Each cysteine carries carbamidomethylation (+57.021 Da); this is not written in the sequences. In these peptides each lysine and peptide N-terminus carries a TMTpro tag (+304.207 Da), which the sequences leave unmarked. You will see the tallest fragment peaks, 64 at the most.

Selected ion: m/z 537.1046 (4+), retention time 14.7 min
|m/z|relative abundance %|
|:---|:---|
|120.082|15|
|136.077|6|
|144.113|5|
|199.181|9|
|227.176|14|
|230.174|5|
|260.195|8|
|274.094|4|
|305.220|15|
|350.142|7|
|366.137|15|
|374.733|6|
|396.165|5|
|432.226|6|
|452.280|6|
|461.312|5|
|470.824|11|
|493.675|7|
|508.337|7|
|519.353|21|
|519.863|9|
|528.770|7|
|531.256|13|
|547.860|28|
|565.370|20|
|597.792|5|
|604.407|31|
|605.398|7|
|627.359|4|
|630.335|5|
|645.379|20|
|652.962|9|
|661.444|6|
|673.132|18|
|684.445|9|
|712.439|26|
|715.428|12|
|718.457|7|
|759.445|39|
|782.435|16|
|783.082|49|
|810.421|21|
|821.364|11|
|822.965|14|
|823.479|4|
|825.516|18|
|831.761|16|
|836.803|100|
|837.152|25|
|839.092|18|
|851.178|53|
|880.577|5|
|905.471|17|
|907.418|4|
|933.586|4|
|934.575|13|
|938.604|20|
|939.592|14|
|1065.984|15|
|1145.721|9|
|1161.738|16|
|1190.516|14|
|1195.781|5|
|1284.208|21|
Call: FLFILLGPKGK
Confidence: 0.99
PTMs: only the fixed ones; Intensity explained: 22%; Measured neutral mass: 2144.389 Da; Order not fixed by the main ion series: G10-K11
Ions assigned: 120.082 F immonium, 452.280 b1, 470.824 y3^2, 508.337 y2, 519.353 y4^2, 547.860 y5^2, 565.370 b2, 604.407 y6^2, 684.445 a3, 712.439 b3, 825.516 b4, 938.604 b5

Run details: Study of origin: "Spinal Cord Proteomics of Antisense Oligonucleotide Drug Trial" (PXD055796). Derived from Homo sapiens. Sample conditions: run type: fraction series; material: spinal cord tissue; extract: high-pH reversed-phase peptide fraction; fraction: 86. The proteins underwent trypsin digestion. Instrument = Orbitrap Astral; fragmentation = HCD.